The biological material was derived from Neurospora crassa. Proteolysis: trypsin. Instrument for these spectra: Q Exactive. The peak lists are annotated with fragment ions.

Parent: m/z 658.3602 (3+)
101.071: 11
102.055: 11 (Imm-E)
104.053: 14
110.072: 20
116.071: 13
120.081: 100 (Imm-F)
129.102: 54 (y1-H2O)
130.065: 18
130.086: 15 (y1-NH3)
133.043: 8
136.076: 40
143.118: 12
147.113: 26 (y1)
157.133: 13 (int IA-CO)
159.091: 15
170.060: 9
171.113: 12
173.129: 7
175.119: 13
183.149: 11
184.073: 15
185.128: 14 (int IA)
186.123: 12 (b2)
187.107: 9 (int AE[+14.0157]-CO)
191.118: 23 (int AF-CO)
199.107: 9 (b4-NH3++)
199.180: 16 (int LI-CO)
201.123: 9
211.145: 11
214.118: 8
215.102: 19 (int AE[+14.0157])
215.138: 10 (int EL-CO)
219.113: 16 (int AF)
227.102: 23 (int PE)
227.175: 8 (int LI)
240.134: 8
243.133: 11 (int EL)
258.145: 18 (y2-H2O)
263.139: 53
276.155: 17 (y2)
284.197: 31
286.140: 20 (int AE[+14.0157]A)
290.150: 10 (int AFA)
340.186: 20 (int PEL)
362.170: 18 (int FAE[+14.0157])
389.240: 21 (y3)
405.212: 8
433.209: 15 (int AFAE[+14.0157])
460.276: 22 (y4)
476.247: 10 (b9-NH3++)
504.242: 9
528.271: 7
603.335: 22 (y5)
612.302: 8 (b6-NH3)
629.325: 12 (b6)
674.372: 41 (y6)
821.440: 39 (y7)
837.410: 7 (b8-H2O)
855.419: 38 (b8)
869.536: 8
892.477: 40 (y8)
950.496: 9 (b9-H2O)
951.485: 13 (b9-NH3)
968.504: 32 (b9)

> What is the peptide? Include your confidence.
GKLDNTPELIAFAE[+14.0157]ALEK
Confidence in the match: 90%

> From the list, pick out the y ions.
y1, y2, y3, y4, y5, y6, y7 and y8.

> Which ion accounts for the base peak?
m/z 120.081 is due to Imm-F, that is, the immonium ion of phenylalanine.

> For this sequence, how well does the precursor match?
The m/z calculates to 658.3578, so the error is +3.6 ppm.

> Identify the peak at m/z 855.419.
m/z 855.419 is b8: the first 8 residues (GKLDNTPE), charge 1+.